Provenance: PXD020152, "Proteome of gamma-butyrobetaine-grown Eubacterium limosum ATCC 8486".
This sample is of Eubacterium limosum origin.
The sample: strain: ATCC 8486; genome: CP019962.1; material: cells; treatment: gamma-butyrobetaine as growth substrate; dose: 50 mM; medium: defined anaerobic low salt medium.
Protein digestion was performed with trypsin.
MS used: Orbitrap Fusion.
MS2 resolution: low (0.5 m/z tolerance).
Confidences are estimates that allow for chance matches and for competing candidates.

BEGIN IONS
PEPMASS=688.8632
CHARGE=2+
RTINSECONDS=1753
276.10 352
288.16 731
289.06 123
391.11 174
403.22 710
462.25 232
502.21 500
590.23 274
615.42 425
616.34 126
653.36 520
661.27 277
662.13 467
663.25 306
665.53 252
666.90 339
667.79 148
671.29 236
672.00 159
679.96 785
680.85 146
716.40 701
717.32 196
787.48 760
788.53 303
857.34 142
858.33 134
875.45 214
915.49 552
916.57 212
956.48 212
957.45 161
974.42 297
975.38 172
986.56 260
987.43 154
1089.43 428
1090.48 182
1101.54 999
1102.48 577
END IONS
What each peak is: 288.16 [y2] | 403.22 [y3] | 502.21 [y4] | 716.40 [y6] | 787.48 [y7] | 915.49 [y8] | 986.56 [y9] | 1101.54 [y10] | 276.10 [b2] | 391.11 [b3] | 462.25 [b4] | 590.23 [b5] | 661.27 [b6] | 875.45 [b8] | 974.42 [b9] | 1089.43 [b10] | 857.34 [b8-H2O] | 956.48 [b9-H2O] | 615.42 [y5 or y11++] | 679.96 [parent-H2O++] | 717.32 [y6 iso1] | 788.53 [y7 iso1] | 916.57 [y8 iso1] | 975.38 [b9 iso1] | 987.43 [y9 iso1] | 1090.48 [b10 iso1] | 1102.48 [y10 iso1]
Potential peptides:
1. FQDAQATLVDIR (almost certain)
Formula: C60H97N17O20 | Precursor mass error: +1.6 ppm | Intensity explained: 78% | Bond coverage: 8 of 11 | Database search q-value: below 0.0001 | Neutral mass: 1375.712 Da